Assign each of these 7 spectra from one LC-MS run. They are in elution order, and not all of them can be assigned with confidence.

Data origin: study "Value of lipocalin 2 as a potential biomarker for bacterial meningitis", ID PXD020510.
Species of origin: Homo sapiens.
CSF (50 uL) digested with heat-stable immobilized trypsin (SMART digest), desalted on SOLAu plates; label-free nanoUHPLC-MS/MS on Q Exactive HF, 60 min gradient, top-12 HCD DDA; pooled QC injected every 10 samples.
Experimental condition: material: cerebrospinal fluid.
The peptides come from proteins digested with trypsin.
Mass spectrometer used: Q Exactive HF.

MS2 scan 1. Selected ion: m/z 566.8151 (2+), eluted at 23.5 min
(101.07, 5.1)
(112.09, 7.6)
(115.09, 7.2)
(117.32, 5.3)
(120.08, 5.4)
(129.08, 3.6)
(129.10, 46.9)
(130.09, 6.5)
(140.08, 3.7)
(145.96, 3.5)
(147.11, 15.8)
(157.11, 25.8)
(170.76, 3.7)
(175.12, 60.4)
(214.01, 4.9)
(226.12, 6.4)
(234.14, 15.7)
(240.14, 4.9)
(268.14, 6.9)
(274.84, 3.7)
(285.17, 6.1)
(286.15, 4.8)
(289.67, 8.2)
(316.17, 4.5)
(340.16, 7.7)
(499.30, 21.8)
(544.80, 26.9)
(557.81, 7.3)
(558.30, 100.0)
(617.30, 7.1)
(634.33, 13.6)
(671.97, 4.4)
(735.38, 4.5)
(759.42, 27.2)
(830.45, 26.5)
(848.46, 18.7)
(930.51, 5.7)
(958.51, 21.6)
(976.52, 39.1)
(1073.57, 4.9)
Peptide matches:
* RQLTPYAQR (prob. 0.99)
Intensity explained: 69% | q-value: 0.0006 | Source protein: Apolipoprotein A-IV (APOA4, P06727) | Order taken from the database: P5-Y6
Peaks accounted for:
(101.07, 5.1) "imm(Q)"
(112.09, 7.6) "imm(R-NH3)"
(115.09, 7.2) "?"
(117.32, 5.3) "?"
(120.08, 5.4) "?"
(129.08, 3.6) "?"
(129.10, 46.9) "?"
(130.09, 6.5) "?"
(140.08, 3.7) "?"
(145.96, 3.5) "?"
(147.11, 15.8) "?"
(157.11, 25.8) "y1-H2O"
(170.76, 3.7) "?"
(175.12, 60.4) "y1"
(214.01, 4.9) "?"
(226.12, 6.4) "?"
(234.14, 15.7) "?"
(240.14, 4.9) "?"
(268.14, 6.9) "b2-NH3"
(274.84, 3.7) "?"
(285.17, 6.1) "b2"
(286.15, 4.8) "y2-NH3"
(289.67, 8.2) "b5-H2O++"
(316.17, 4.5) "?"
(340.16, 7.7) "?"
(499.30, 21.8) "b4"
(544.80, 26.9) "?"
(557.81, 7.3) "precursor-H2O++"
(558.30, 100.0) "precursor-NH3++"
(617.30, 7.1) "y5-NH3"
(634.33, 13.6) "y5"
(671.97, 4.4) "?"
(735.38, 4.5) "y6"
(759.42, 27.2) "b6"
(830.45, 26.5) "b7"
(848.46, 18.7) "y7"
(930.51, 5.7) "a8"
(958.51, 21.6) "b8"
(976.52, 39.1) "y8"
(1073.57, 4.9) "?"

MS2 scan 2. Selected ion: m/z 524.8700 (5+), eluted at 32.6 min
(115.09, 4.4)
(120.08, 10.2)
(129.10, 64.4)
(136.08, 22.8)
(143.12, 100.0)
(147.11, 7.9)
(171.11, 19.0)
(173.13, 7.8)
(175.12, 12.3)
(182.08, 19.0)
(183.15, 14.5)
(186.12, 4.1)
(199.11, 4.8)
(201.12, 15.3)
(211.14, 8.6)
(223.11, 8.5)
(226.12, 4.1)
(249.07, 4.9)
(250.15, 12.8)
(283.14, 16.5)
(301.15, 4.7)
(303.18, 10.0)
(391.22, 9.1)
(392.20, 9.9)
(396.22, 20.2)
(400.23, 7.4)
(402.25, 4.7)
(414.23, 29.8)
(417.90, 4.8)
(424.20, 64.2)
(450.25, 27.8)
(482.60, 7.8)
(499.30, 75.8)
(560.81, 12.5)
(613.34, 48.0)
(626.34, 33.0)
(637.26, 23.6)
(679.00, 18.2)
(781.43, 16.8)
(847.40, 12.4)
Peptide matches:
* AVGDKLPECEAVCGKPKNPANPVQR (prob. 0.90)
Peaks accounted for:
(115.09, 4.4) "?"
(120.08, 10.2) "?"
(129.10, 64.4) "?"
(136.08, 22.8) "?"
(143.12, 100.0) "a2"
(147.11, 7.9) "?"
(171.11, 19.0) "b2"
(173.13, 7.8) "?"
(175.12, 12.3) "y1"
(182.08, 19.0) "?"
(183.15, 14.5) "?"
(186.12, 4.1) "?"
(199.11, 4.8) "?"
(201.12, 15.3) "?"
(211.14, 8.6) "?"
(223.11, 8.5) "?"
(226.12, 4.1) "?"
(249.07, 4.9) "?"
(250.15, 12.8) "y4++"
(283.14, 16.5) "int. NPA"
(301.15, 4.7) "int. GDK"
(303.18, 10.0) "y2"
(391.22, 9.1) "y7++"
(392.20, 9.9) "?"
(396.22, 20.2) "?"
(400.23, 7.4) "?"
(402.25, 4.7) "y3"
(414.23, 29.8) "int. GDKL"
(417.90, 4.8) "?"
(424.20, 64.2) "?"
(450.25, 27.8) "?"
(482.60, 7.8) "?"
(499.30, 75.8) "y4"
(560.81, 12.5) "y10++"
(613.34, 48.0) "y5"
(626.34, 33.0) "?"
(637.26, 23.6) "?"
(679.00, 18.2) "?"
(781.43, 16.8) "y7"
(847.40, 12.4) "?"

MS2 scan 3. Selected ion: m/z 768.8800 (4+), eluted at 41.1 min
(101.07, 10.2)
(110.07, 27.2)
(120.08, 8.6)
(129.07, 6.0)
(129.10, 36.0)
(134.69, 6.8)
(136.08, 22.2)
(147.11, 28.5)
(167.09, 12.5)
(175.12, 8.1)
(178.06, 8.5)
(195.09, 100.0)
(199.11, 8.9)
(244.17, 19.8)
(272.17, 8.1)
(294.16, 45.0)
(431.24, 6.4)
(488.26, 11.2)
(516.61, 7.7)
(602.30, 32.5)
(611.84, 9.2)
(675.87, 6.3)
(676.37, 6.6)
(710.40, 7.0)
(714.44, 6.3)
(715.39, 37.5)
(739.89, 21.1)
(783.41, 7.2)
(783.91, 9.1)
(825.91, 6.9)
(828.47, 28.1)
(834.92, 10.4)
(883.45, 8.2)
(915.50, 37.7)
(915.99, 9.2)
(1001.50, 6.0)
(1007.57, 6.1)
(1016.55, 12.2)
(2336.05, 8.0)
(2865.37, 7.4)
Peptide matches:
* GHVLFRPTVSQQQSCPTCSTSLLNGHFK (prob. 0.90)
Source protein: Inter-alpha-trypsin inhibitor heavy chain H1 (ITIH1, P19827)
Peaks accounted for:
(101.07, 10.2) "imm(Q)"
(110.07, 27.2) "imm(H)"
(120.08, 8.6) "imm(F)"
(129.07, 6.0) "?"
(129.10, 36.0) "y1-H2O"
(134.69, 6.8) "?"
(136.08, 22.2) "?"
(147.11, 28.5) "y1"
(167.09, 12.5) "a2"
(175.12, 8.1) "?"
(178.06, 8.5) "?"
(195.09, 100.0) "b2"
(199.11, 8.9) "int. PT"
(244.17, 19.8) "?"
(272.17, 8.1) "?"
(294.16, 45.0) "b3"
(431.24, 6.4) "y3"
(488.26, 11.2) "y4"
(516.61, 7.7) "?"
(602.30, 32.5) "y5"
(611.84, 9.2) "b11++"
(675.87, 6.3) "b12++"
(676.37, 6.6) "b12++ isotope"
(710.40, 7.0) "b6"
(714.44, 6.3) "?"
(715.39, 37.5) "y6"
(739.89, 21.1) "b13++"
(783.41, 7.2) "b14++"
(783.91, 9.1) "b14++ isotope"
(825.91, 6.9) "b15-H2O++"
(828.47, 28.1) "y7"
(834.92, 10.4) "b15++"
(883.45, 8.2) "b16++"
(915.50, 37.7) "y8"
(915.99, 9.2) "?"
(1001.50, 6.0) "?"
(1007.57, 6.1) "b9"
(1016.55, 12.2) "y9"
(2336.05, 8.0) "?"
(2865.37, 7.4) "?"

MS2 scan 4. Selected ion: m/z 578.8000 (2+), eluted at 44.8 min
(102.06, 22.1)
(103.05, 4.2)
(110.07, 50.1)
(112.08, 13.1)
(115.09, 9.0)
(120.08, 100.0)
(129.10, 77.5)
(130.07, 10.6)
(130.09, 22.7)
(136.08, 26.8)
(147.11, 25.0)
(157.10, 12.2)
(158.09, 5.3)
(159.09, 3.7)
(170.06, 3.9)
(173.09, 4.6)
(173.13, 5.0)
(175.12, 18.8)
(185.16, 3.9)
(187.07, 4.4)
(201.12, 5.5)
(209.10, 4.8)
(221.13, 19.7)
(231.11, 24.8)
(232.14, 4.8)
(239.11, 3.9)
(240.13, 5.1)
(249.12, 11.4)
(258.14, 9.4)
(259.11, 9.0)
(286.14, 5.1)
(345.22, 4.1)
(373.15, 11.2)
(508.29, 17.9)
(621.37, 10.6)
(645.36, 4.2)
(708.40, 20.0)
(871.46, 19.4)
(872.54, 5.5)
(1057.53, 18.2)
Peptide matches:
* VGEYSLYIGR (prob. 0.90)
Intensity explained: 43% | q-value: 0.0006 | Source protein: Serum amyloid P-component (APCS, P02743) | Order taken from the database: none
Peaks accounted for:
(102.06, 22.1) "imm(E)"
(103.05, 4.2) "?"
(110.07, 50.1) "?"
(112.08, 13.1) "?"
(115.09, 9.0) "?"
(120.08, 100.0) "?"
(129.10, 77.5) "a2"
(130.07, 10.6) "?"
(130.09, 22.7) "?"
(136.08, 26.8) "imm(Y)"
(147.11, 25.0) "?"
(157.10, 12.2) "b2"
(158.09, 5.3) "y1-NH3"
(159.09, 3.7) "?"
(170.06, 3.9) "?"
(173.09, 4.6) "?"
(173.13, 5.0) "?"
(175.12, 18.8) "y1"
(185.16, 3.9) "?"
(187.07, 4.4) "?"
(201.12, 5.5) "?"
(209.10, 4.8) "?"
(221.13, 19.7) "?"
(231.11, 24.8) "?"
(232.14, 4.8) "y2"
(239.11, 3.9) "?"
(240.13, 5.1) "?"
(249.12, 11.4) "?"
(258.14, 9.4) "a3"
(259.11, 9.0) "?"
(286.14, 5.1) "b3"
(345.22, 4.1) "y3"
(373.15, 11.2) "?"
(508.29, 17.9) "y4"
(621.37, 10.6) "y5"
(645.36, 4.2) "?"
(708.40, 20.0) "y6"
(871.46, 19.4) "y7"
(872.54, 5.5) "?"
(1057.53, 18.2) "y9"

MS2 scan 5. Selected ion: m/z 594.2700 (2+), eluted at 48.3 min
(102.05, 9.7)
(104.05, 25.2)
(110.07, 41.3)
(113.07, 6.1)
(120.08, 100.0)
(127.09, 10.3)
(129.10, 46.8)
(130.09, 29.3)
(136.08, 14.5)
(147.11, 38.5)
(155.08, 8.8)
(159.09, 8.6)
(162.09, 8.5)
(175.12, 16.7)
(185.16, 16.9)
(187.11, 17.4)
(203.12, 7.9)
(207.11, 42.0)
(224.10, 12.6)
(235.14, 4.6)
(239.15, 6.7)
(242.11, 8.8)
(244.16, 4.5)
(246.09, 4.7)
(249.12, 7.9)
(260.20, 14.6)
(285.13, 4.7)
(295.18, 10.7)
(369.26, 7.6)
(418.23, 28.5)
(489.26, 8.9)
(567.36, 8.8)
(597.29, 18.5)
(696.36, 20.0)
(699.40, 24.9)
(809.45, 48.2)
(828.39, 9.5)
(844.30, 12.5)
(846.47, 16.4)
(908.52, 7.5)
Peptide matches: not identified

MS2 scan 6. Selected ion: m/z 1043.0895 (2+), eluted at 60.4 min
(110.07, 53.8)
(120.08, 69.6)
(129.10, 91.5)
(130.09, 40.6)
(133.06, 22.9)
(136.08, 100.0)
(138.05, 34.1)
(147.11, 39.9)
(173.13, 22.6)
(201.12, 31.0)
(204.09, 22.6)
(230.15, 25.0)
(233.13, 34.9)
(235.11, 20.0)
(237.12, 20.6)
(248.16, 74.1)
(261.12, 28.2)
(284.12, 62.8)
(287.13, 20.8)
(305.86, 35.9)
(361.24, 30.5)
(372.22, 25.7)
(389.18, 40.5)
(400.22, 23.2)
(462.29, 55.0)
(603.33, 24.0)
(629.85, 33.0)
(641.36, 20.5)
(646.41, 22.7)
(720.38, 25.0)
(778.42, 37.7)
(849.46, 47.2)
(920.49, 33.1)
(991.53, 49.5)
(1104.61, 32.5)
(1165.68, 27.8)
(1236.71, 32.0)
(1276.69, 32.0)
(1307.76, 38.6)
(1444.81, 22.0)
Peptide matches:
* ASAGLLGAHAAAITAYALTLTK (prob. 0.99)
Intensity explained: 72% | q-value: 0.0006 | Order taken from the database: A1-G4, L6-A8, A17-L18
Peaks accounted for:
(110.07, 53.8) "imm(H)"
(120.08, 69.6) "?"
(129.10, 91.5) "y1-H2O"
(130.09, 40.6) "y1-NH3"
(133.06, 22.9) "?"
(136.08, 100.0) "imm(Y)"
(138.05, 34.1) "?"
(147.11, 39.9) "y1"
(173.13, 22.6) "?"
(201.12, 31.0) "?"
(204.09, 22.6) "?"
(230.15, 25.0) "y2-H2O"
(233.13, 34.9) "?"
(235.11, 20.0) "int. AY"
(237.12, 20.6) "?"
(248.16, 74.1) "y2"
(261.12, 28.2) "?"
(284.12, 62.8) "?"
(287.13, 20.8) "b4"
(305.86, 35.9) "?"
(361.24, 30.5) "y3"
(372.22, 25.7) "a5"
(389.18, 40.5) "?"
(400.22, 23.2) "b5"
(462.29, 55.0) "y4"
(603.33, 24.0) "b14++"
(629.85, 33.0) "b15-H2O++"
(641.36, 20.5) "b8"
(646.41, 22.7) "y6"
(720.38, 25.0) "b16++"
(778.42, 37.7) "b9"
(849.46, 47.2) "b10"
(920.49, 33.1) "b11"
(991.53, 49.5) "b12"
(1104.61, 32.5) "b13"
(1165.68, 27.8) "y11"
(1236.71, 32.0) "y12"
(1276.69, 32.0) "b15"
(1307.76, 38.6) "y13"
(1444.81, 22.0) "y14"

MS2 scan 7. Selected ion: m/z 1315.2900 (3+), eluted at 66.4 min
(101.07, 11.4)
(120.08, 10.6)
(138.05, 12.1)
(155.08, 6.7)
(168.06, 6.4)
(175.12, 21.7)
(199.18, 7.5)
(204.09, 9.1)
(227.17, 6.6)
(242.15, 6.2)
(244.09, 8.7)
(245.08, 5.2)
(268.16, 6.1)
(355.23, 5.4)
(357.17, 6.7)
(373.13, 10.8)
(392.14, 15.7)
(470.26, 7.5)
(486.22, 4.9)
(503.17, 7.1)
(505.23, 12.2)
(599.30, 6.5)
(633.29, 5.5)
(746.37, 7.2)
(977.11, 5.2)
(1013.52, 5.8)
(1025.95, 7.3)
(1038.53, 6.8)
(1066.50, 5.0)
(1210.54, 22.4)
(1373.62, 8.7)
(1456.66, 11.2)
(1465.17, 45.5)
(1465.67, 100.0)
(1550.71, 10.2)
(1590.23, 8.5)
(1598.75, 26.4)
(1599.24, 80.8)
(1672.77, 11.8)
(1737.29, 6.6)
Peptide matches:
* LLQDEFPGIPSPLDAAVECHRGECQAEGVLFFQGDR (prob. 0.90)
Source protein: Hemopexin (HPX, P02790)
Peaks accounted for:
(101.07, 11.4) "imm(Q)"
(120.08, 10.6) "imm(F)"
(138.05, 12.1) "?"
(155.08, 6.7) "?"
(168.06, 6.4) "?"
(175.12, 21.7) "y1"
(199.18, 7.5) "a2"
(204.09, 9.1) "?"
(227.17, 6.6) "b2"
(242.15, 6.2) "?"
(244.09, 8.7) "?"
(245.08, 5.2) "?"
(268.16, 6.1) "?"
(355.23, 5.4) "b3"
(357.17, 6.7) "?"
(373.13, 10.8) "?"
(392.14, 15.7) "?"
(470.26, 7.5) "b4"
(486.22, 4.9) "?"
(503.17, 7.1) "?"
(505.23, 12.2) "?"
(599.30, 6.5) "b5"
(633.29, 5.5) "?"
(746.37, 7.2) "b6"
(977.11, 5.2) "?"
(1013.52, 5.8) "b9"
(1025.95, 7.3) "?"
(1038.53, 6.8) "y9"
(1066.50, 5.0) "?"
(1210.54, 22.4) "?"
(1373.62, 8.7) "?"
(1456.66, 11.2) "?"
(1465.17, 45.5) "?"
(1465.67, 100.0) "?"
(1550.71, 10.2) "?"
(1590.23, 8.5) "?"
(1598.75, 26.4) "?"
(1599.24, 80.8) "?"
(1672.77, 11.8) "?"
(1737.29, 6.6) "?"